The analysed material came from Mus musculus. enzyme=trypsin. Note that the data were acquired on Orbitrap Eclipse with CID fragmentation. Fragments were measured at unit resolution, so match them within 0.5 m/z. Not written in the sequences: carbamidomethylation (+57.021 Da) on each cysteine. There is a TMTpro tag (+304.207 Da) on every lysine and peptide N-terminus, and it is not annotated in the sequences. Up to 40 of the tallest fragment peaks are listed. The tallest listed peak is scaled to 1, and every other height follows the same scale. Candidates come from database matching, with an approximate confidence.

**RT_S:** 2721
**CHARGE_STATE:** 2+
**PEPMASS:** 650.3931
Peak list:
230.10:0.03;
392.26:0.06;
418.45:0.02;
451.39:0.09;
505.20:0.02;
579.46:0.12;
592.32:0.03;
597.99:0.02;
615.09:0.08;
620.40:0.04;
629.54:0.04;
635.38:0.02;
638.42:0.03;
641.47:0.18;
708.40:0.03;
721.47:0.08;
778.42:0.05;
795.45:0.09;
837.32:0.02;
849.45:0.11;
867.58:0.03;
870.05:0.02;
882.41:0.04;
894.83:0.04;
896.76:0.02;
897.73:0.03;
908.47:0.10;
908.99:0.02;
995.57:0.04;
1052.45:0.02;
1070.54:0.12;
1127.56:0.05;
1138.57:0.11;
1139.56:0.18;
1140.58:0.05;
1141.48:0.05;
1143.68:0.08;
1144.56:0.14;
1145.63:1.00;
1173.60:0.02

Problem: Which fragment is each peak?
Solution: {"451.39": "y1", "579.46": "y3", "708.40": "y4", "795.45": "y5", "908.47": "y6", "392.26": "b1", "592.32": "b3", "721.47": "b4", "849.45": "b6", "641.47": "precursor-H2O 2+"}

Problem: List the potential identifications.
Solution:
1. SLSEGAK: 99%

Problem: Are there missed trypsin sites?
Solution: It has none.